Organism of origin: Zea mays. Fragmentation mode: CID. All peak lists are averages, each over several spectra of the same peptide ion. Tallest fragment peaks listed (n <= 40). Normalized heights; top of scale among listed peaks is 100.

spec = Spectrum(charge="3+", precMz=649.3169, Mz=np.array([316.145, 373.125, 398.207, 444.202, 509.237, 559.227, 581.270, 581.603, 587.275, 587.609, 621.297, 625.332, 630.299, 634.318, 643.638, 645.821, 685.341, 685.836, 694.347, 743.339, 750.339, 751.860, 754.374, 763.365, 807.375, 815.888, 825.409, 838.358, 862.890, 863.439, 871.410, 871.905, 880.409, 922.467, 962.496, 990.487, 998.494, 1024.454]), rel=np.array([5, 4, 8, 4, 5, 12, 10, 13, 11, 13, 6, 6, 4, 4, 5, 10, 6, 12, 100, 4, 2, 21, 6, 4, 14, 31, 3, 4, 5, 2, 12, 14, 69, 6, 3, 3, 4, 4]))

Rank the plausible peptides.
{"SVEQDPPRDPAEVQHNK": "confident, 99%"}

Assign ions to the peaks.
316.145 b3+, 373.125 internal EQD, 398.207 y3+, 444.202 b4+, 509.237 y4-NH3+, 559.227 b5+, 587.275 y15+++, 587.609 y15+++ iso1, 625.332 y5+, 634.318 internal PPRDPA, 643.638 prec-NH3+++, 645.821 y11++, 685.341 y12-H2O++, 685.836 y12-NH3++, 694.347 y12++, 743.339 y13-NH3++, 751.860 y13++, 754.374 y6+, 807.375 y14-NH3++, 815.888 y14++, 825.409 y7+, 871.410 y15-H2O++, 871.905 y15-H2O++ iso1, 880.409 y15++, 922.467 y8+, 1024.454 b9+